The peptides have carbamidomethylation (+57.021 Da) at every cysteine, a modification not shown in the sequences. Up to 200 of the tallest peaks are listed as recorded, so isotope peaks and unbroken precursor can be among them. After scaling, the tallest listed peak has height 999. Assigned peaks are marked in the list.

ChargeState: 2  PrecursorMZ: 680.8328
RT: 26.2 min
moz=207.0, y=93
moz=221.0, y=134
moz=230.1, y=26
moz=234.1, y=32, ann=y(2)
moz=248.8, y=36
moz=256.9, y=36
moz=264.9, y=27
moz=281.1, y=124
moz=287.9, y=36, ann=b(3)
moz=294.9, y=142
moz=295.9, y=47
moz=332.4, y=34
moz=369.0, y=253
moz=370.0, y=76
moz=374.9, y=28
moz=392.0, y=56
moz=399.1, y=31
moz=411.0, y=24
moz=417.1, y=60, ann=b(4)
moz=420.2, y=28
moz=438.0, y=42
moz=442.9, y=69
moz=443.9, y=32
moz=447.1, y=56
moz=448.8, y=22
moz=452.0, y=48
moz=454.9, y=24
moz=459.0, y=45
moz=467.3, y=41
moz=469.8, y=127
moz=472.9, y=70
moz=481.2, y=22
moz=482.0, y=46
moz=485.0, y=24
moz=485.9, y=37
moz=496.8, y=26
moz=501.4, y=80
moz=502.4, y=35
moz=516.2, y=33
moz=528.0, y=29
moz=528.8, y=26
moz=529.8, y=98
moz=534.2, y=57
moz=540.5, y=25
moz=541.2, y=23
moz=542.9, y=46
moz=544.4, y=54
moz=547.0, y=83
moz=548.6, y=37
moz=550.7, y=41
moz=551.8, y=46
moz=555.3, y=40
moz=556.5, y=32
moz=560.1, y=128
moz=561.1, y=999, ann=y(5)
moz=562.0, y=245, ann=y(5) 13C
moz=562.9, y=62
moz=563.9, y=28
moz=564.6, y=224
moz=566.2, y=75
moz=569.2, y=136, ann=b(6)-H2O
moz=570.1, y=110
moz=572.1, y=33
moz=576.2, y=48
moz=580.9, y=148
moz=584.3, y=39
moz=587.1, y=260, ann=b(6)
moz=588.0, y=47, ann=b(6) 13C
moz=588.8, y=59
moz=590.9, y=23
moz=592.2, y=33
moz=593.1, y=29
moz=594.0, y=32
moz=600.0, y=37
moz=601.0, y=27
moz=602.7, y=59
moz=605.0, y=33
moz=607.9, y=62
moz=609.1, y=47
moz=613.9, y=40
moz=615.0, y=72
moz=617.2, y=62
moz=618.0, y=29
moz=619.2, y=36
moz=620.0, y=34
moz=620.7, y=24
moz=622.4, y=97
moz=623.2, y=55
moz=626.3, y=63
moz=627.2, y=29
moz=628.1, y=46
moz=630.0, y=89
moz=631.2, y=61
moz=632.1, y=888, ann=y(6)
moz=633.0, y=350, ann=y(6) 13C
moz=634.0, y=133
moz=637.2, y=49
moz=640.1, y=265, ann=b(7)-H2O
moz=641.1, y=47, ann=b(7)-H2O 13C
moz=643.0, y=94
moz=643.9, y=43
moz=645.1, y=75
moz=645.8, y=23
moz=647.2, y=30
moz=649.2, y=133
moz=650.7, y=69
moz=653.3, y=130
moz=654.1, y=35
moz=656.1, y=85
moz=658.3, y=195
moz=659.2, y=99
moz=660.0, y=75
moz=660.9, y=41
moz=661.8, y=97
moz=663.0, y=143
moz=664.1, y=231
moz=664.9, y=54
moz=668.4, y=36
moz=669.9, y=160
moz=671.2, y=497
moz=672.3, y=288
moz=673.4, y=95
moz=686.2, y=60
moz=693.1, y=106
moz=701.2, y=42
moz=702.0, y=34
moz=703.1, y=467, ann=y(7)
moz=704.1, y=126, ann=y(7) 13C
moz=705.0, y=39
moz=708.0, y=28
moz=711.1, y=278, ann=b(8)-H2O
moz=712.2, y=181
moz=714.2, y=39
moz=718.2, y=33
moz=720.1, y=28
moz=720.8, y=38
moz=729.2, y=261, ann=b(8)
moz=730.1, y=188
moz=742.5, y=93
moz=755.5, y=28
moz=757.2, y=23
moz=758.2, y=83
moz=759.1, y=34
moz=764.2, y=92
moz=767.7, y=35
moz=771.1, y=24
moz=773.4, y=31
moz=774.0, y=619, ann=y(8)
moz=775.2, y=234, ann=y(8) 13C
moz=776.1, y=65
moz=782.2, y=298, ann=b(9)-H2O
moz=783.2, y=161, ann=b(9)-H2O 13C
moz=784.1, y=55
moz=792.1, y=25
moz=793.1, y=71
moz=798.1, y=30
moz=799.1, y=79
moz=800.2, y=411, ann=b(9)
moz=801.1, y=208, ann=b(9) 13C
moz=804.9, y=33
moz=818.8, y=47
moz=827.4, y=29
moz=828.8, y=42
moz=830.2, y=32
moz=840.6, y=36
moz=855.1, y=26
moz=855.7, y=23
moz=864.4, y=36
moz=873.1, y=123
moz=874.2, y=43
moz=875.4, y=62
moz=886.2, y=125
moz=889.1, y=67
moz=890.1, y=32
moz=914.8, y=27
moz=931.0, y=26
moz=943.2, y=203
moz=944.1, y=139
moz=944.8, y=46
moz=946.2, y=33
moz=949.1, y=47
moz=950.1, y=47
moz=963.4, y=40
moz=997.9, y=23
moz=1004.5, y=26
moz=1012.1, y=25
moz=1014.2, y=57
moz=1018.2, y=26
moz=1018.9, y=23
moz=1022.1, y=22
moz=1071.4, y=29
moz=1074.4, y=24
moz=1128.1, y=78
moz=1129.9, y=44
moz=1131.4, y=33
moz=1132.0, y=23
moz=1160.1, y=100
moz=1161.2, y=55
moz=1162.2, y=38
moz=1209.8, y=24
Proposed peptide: TVSEAVAAAPDN[Deamidated]SK (confidence 90%)
Molecular formula: C56H93N15O24; Precursor mass error: -0.5 ppm; Matched intensity: 36%; Cleavages seen: 7 of 13; Observed mass: 1359.651 Da

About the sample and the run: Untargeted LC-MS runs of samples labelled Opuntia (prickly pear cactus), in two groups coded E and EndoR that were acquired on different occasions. The digesting enzyme was trypsin. Dissociation method: CID. Expect fragment mass errors of up to 0.5 m/z.